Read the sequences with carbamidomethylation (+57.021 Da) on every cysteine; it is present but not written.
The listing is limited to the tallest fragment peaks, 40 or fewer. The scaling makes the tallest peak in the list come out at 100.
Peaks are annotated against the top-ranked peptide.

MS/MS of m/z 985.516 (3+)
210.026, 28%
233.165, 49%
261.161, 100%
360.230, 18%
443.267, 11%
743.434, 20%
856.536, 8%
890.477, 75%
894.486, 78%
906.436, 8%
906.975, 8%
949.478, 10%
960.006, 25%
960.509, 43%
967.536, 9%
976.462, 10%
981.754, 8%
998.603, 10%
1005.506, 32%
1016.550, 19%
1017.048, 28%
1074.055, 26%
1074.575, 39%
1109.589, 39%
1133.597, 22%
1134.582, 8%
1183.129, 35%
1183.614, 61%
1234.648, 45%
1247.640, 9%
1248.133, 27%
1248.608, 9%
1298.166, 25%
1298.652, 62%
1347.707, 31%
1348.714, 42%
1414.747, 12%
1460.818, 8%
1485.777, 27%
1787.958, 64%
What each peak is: 890.477 is y8, 1005.506 is y9 +D, 1133.597 is y10 +K, 1234.648 is y11 +T, 1460.818 is y13 +LI, 1787.958 is y16 +PET, 894.486 is y16++, 960.006 is y17++ +M, 1016.550 is y18++ +L, 1074.055 is y19++ +D, 1109.589 is y20++ +A, 1247.640 is y22++ +EF, 1298.166 is y23++ +T, 261.161 is b2 +IF, 360.230 is b3 +V, 443.267 is b4-H2O, 233.165 is a2, 960.509 is y17++ M+1, 1017.048 is y18++ M+1
First choice: IFVTEFADLMPETLITKDPAEVTAFR (high, 99%)
Modifications: none
Elemental formula: C136H212N30O41S
Calculated monoisotopic mass: 2953.5147 Da
Intensity explained: 60%
Bonds covered: 13 of 25
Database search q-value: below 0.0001
Precursor neutral mass: 2953.526 Da
Stretches of unproven order: I1-F2, E5-F6, P11-T13, P19-R26

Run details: Digestion protease: trypsin. Which instrument? Q Exactive.